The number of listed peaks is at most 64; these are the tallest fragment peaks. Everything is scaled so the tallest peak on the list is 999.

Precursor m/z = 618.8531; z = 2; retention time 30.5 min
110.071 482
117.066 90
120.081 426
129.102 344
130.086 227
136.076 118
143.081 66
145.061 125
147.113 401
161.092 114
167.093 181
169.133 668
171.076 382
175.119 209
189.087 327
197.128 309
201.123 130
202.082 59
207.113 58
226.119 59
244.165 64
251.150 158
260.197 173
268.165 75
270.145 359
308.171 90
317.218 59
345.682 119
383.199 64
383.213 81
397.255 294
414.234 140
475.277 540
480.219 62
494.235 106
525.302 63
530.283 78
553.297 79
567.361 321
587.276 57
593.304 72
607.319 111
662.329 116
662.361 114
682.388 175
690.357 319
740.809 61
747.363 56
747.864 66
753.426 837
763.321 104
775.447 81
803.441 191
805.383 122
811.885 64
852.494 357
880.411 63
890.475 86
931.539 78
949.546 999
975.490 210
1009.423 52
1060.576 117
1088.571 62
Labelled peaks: y9 at 949.55; y7 at 753.43; int. VP-CO at 169.13; y9(2+) at 475.28; imm. H at 110.07; y1 at 147.11; b2-H2O at 171.08; b3-H2O at 270.15; y8 at 852.49; y1-H2O at 129.10; b2 at 189.09; y5 at 567.36; int. VP at 197.13; y3 at 397.26; y1-NH3 at 130.09; y6 at 682.39; y2 at 260.20; int. LH at 251.15; int. TV at 201.12; a2 at 161.09; int. GLH at 308.17; int. PVADGL at 553.30; y9-H2O at 931.54; int. PVA at 268.17
Hits:
#1 STVPVADGLHLK	very high
Modified residues: none
Chemical formula: C55H93N15O17
Error: +3.4 ppm
Explained intensity: 65%
Backbone bonds with an ion: 9 of 11
From protein: N(G),N(G)-dimethylarginine dimethylaminohydrolase 1 (DDAH1, O94760)
Residues: 164-175
Organism: Homo sapiens
Neutral mass: 1235.692 Da

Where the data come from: Sampled organism(s): Homo sapiens. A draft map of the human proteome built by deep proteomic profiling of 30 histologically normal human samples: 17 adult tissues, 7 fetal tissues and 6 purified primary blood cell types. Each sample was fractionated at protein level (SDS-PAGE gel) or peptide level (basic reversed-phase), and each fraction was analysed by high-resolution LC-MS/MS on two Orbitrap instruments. Sample details: clinical group: histologically normal; time: adult; material: lung; extract: basic reversed-phase peptide fractionation; method: basic reversed-phase fractionation, LTQ Orbitrap Velos; fraction: 09. Ions fragmented via HCD.